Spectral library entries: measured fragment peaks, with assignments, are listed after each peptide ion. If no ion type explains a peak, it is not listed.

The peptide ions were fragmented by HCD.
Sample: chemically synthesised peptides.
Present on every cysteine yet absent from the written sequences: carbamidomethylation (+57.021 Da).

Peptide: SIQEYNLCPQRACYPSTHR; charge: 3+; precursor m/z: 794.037
101.0709 67 imm(Q)
136.0758 55 imm(Y)
173.1286 589 a2
175.1187 106 y1
201.1231 182 b2
230.1155 36 internal QE-CO
240.0980 54 internal QE-H2O
258.1086 157 internal QE
278.1153 38 internal YN
329.1820 178 b3
440.2140 45 b4-H2O
458.2254 98 b4
574.2792 53 y9 2+
597.3126 152 y5
686.8294 760 y11 2+
718.3116 45 b6-NH3
760.3759 50 y6
766.8464 698 y12 2+
788.0415 36 precursor-H2O 3+
823.3870 361 y13 2+
848.4193 45 b7
871.8978 37 y14-NH3 2+
872.4048 56 y14-NH3 2+ M+1
880.4083 767 y14 2+
892.3931 37 b14 2+
920.4027 54 y7
953.4241 191 y15-NH3 2+
961.9417 851 y15 2+
991.4423 61 y8
1017.4590 90 y16-H2O 2+
1017.9525 171 y16-NH3 2+
1026.4604 999 y16 2+
1081.4897 85 y17-H2O 2+
1081.9866 325 y17-NH3 2+
1090.4928 933 y17 2+
ID confidence: 99%

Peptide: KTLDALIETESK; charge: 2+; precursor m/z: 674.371
129.1022 999 y1-H2O
130.0863 73 y1-NH3
147.1127 135 y1
185.1283 61 internal AL
187.1438 58 internal TL-CO
212.1391 87 b2-H2O
213.0862 23 internal ET-H2O
213.1226 50 b2-NH3
215.1388 38 internal TL
216.1335 96 y2-H2O
230.1496 111 b2
231.0971 25 internal ET
234.1446 468 y2
243.1337 25 internal IE
298.2122 21 internal ALI
300.1548 112 internal LDA
315.2381 17 a3
318.1291 20 internal TES
325.2228 25 b3-H2O
330.1645 46 internal TLD
343.2340 58 b3
344.1815 21 internal IET
345.1765 100 y3-H2O
363.1871 83 y3
401.2020 65 internal TLDA
413.2392 103 internal LDAL
440.2495 49 b4-H2O
441.2364 30 b4-NH3
446.2230 32 y4-H2O
458.2597 147 b4
464.2341 314 y4
484.2758 20 b9-H2O 2+
501.3042 17 a5
511.2857 35 b5-H2O
512.2741 18 b5-NH3
529.2983 66 b5
575.2653 89 y5-H2O
593.2773 297 y5
614.3838 38 a6
624.3704 43 b6-H2O
642.3812 140 b6
665.3665 162 precursor-H2O 2+
665.8633 197 precursor-NH3 2+
688.3527 24 y6-H2O
706.3601 295 y6
727.4719 22 a7
737.4620 29 b7-H2O
755.4691 107 b7
819.4448 217 y7
866.4977 21 b8-H2O
884.5091 83 b8
890.4818 300 y8
967.5401 40 b9-H2O
985.5558 43 b9
987.4996 41 y9-H2O
1005.5089 367 y9
1096.5916 40 b10-H2O
1100.5774 27 y10-H2O
1114.6012 77 b10
1118.5929 454 y10
1183.6171 22 b11-H2O
1201.6318 106 b11
1219.6401 397 y11
ID confidence: 99%